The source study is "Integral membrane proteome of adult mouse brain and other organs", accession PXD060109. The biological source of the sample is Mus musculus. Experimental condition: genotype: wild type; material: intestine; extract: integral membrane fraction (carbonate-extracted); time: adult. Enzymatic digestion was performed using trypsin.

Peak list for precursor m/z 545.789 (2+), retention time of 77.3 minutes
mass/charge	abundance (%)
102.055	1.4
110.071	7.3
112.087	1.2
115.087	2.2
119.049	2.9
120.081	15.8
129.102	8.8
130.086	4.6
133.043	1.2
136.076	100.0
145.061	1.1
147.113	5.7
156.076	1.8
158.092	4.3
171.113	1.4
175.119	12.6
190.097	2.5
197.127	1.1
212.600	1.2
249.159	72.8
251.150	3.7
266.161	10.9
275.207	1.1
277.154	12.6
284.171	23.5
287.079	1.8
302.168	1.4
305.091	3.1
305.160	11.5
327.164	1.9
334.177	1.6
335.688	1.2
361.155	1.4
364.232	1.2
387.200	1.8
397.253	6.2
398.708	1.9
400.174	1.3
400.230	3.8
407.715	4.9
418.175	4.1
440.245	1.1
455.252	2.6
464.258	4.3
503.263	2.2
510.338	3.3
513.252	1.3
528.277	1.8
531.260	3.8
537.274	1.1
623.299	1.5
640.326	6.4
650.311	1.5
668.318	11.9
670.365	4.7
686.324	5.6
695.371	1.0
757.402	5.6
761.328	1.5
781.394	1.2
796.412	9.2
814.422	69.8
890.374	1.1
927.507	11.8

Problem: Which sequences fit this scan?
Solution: YLGSC[+57.0215]LLHK - almost certain, 99%

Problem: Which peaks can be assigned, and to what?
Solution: 136.076 immonium Y, 249.159 a2+, 814.422 y7+, 284.171 y2+, 277.154 b2+, 927.507 y8+, 266.161 y2-H2O+, 796.412 y7-H2O+, 129.102 y1-H2O+, 110.071 immonium H, 397.253 y3+, 147.113 y1+, 757.402 y6+, 407.715 y7++, 670.365 y5+, 130.086 y1-NH3+, 464.258 y8++, 418.175 int. LGSC[+57.0215], 251.150 int. LH, 510.338 y4+, 305.091 int. GSC[+57.0215], 455.252 y8-H2O++, 398.708 y7-H2O++, 287.079 int. GSC[+57.0215]-H2O, 334.177 b3+, 361.155 int. SC[+57.0215]L, 171.113 int. LG, 364.232 int. LLH, 335.688 y5++, 133.043 immonium C(cam), 145.061 int. GS, 537.274 prec-NH3++

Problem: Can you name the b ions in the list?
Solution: b2 and b3.